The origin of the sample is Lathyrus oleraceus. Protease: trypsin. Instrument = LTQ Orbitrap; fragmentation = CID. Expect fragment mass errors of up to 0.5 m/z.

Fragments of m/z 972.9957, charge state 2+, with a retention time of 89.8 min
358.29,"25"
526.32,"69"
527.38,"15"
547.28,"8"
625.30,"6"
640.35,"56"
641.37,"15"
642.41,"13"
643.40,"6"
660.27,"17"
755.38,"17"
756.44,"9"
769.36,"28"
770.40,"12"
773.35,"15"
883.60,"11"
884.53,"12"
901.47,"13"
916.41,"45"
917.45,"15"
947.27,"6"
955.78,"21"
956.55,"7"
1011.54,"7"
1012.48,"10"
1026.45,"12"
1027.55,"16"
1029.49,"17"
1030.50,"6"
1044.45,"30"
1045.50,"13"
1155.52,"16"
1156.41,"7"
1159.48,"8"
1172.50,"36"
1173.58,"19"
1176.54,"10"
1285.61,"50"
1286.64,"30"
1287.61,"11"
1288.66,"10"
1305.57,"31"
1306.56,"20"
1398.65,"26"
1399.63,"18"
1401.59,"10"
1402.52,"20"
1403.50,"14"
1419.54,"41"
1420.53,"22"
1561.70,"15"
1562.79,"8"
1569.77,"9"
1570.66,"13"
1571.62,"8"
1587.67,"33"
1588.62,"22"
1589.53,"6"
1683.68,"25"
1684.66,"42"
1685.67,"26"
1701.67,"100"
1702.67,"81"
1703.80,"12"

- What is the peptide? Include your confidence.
  TPNAYILQQFENPANPK (very strong, 99%)

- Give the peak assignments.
  y3 at 358.29; y5 at 526.32; y5 isotope at 527.38; b5 at 547.28; y6 at 640.35; y6 isotope at 641.37; b6 at 660.27; b7-H2O at 755.38; b7-H2O isotope at 756.44; y7 at 769.36; y7 isotope at 770.40; b7 at 773.35; b8 at 901.47; y8 at 916.41; y8 isotope at 917.45; b9-H2O at 1011.54; b9-NH3 at 1012.48; y9-H2O at 1026.45; b9 at 1029.49; b9 isotope at 1030.50; y9 at 1044.45; y9 isotope at 1045.50; y10-NH3 at 1155.52; y10-NH3 isotope at 1156.41; b10-NH3 at 1159.48; y10 at 1172.50; y10 isotope at 1173.58; b10 at 1176.54; y11 at 1285.61; y11 isotope at 1286.64; b11 at 1305.57; b11 isotope at 1306.56; y12 at 1398.65; y12 isotope at 1399.63; b12-H2O at 1401.59; b12-NH3 at 1402.52; b12-NH3 isotope at 1403.50; b12 at 1419.54; b12 isotope at 1420.53; y13 at 1561.70; y13 isotope at 1562.79; b14-H2O at 1569.77; b14-NH3 at 1570.66; b14-NH3 isotope at 1571.62; b14 at 1587.67; b14 isotope at 1588.62; b15-H2O at 1683.68; b15 at 1701.67; b15 isotope at 1702.67